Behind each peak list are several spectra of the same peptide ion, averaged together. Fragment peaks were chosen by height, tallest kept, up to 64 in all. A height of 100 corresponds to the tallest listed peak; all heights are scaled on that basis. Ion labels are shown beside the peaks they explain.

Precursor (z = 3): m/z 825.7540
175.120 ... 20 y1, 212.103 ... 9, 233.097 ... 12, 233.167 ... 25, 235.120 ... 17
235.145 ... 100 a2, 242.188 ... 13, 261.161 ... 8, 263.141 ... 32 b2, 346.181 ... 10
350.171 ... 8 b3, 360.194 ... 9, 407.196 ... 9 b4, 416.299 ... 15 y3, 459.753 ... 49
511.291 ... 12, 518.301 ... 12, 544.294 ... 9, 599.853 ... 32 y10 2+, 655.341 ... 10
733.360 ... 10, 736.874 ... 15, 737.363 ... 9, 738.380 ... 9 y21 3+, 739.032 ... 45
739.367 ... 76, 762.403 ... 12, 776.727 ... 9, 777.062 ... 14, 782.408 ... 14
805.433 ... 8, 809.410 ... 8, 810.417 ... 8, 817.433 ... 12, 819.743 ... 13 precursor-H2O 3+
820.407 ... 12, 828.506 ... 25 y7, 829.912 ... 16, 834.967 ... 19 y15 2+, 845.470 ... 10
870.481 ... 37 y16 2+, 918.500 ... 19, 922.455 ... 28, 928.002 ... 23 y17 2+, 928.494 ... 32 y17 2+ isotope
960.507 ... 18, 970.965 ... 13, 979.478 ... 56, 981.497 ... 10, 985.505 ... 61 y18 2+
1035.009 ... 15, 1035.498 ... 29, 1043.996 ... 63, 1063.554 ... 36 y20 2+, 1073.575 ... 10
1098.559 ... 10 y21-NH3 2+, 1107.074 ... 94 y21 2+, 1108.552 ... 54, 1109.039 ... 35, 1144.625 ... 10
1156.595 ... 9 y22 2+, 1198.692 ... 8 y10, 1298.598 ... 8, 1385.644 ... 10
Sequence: YVSGVDDAGNAIDVRDPLSDKIR, probability 99%
Formula: C105H171N31O38; Intensity explained: 41%; From protein: Uncharacterized oxidoreductase YeiQ (yeiQ, P33029); Residues: 408-430; Order not fixed by the main ion series: G9-D13, V14-D16, P17-D20, K21-I22

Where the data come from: The analysed material came from Escherichia coli. Note that fragmentation was by HCD.